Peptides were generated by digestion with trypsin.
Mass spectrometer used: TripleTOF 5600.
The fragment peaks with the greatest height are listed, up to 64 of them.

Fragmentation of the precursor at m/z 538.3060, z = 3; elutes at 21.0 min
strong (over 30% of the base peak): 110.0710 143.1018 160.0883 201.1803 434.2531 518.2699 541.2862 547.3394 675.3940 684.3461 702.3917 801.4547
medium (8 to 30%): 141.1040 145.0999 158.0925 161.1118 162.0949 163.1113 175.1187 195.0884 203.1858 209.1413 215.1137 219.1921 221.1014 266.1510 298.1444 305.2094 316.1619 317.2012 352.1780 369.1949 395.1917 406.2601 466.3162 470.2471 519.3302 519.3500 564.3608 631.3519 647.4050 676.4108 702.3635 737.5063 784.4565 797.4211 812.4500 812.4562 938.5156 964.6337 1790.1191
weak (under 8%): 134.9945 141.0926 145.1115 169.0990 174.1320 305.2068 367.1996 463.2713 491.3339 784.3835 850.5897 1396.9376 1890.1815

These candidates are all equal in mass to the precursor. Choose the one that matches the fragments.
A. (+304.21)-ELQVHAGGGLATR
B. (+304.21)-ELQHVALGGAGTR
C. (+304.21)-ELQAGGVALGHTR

Answer: B

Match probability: 99%
Assigned peaks:
| m/z | ion |
|---|---|
| 110.07 | imm H |
| 434.25 | b1 |
| 702.39 | y8 |
| 675.39 | b3 |
| 547.34 | b2 |
| 518.27 | y6 |
| 801.45 | y9 |
| 631.35 | y7 |
| 812.46 | b4 |
| 175.12 | y1 |
| 158.09 | y1-17 |
| 519.35 | a2 |
| 316.16 | y3-17 |
| 938.52 | y10 |
| 647.41 | a3 |
| 784.46 | a4 |
| 406.26 | a1 |